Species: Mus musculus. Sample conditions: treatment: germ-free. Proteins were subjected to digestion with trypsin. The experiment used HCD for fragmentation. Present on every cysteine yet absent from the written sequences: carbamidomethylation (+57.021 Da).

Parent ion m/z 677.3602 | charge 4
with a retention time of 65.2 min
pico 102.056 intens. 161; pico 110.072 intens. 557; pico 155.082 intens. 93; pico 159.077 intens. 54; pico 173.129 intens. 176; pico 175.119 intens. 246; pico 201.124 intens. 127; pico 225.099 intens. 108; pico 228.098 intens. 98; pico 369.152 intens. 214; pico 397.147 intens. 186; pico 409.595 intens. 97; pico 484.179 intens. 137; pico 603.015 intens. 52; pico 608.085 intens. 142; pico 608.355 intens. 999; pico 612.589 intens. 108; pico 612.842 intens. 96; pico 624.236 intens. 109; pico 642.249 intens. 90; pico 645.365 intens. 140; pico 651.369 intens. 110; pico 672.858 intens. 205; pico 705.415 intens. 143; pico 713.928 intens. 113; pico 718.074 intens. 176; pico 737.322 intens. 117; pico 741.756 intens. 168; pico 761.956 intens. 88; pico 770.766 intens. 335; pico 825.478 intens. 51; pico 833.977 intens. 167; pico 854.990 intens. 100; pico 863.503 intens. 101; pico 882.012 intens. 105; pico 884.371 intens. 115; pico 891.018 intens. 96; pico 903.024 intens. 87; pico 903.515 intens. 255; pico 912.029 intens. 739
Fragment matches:
102.056 → imm E
110.072 → imm H
155.082 → PG internal
159.077 → SA internal
173.129 → SL-28 internal
175.119 → y1
201.124 → SL internal
225.099 → HS internal
369.152 → a4
397.147 → b4
409.595 → y10^3
484.179 → b5
608.355 → y16^3
612.589 → y22^4
612.842 → y22^4 13C
624.236 → b7-18
642.249 → b7
651.369 → y17^3
672.858 → precursor-18^4
705.415 → y12-17^2
713.928 → y12^2
718.074 → y19^3
737.322 → b8-18
741.756 → y20^3
761.956 → y13-17^2
770.766 → y21^3
854.990 → y15-17^2
863.503 → y15^2
884.371 → b9
903.024 → y16-18^2
903.515 → y16-17^2
912.029 → y16^2
Interpretation: GSDHSASLEPGELAELVRSVRLVER (confidence 0.90)
Chemical formula: C114H192N36O40
Calculated monoisotopic mass: 2705.4097 Da
Matched intensity: 88%
Backbone bonds with an ion: 11 of 24
Protein's organism: Mus musculus